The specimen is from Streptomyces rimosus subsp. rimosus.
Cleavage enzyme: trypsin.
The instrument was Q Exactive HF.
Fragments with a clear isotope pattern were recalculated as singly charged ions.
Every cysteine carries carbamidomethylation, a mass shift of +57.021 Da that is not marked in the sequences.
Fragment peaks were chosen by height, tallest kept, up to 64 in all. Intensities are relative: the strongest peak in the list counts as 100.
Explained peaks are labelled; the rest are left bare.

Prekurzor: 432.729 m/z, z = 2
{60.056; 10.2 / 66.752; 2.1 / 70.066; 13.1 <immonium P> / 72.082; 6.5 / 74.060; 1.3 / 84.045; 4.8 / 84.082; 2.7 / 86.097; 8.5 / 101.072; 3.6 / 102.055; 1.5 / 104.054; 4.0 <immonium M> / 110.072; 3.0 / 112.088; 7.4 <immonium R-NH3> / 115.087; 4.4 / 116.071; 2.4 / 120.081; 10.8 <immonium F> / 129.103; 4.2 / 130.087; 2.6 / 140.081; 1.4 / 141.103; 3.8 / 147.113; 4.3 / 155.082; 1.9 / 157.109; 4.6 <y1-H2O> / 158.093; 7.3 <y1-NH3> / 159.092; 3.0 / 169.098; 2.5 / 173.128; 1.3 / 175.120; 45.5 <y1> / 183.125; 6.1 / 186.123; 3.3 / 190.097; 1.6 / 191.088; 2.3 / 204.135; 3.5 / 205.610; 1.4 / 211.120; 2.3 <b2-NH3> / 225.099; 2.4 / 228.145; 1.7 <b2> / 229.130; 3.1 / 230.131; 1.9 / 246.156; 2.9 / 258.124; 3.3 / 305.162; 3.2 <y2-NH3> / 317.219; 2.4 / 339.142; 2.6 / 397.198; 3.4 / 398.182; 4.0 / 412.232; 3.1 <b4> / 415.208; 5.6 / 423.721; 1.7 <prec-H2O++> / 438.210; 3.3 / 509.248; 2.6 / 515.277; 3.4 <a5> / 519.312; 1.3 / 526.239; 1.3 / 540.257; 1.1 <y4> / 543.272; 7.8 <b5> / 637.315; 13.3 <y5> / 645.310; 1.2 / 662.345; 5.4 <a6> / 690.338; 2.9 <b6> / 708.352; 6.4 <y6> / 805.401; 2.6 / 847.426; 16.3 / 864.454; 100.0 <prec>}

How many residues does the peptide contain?
7 residues in total.

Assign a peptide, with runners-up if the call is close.
#1 RAPSMFR, probability 99%

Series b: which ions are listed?
b2, b4, b5 and b6.

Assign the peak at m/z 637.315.
The ion y5 gives the peak at m/z 637.315; it corresponds to the last 5 residues (PSMFR), charge 1+.

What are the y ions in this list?
y1, y4, y5 and y6.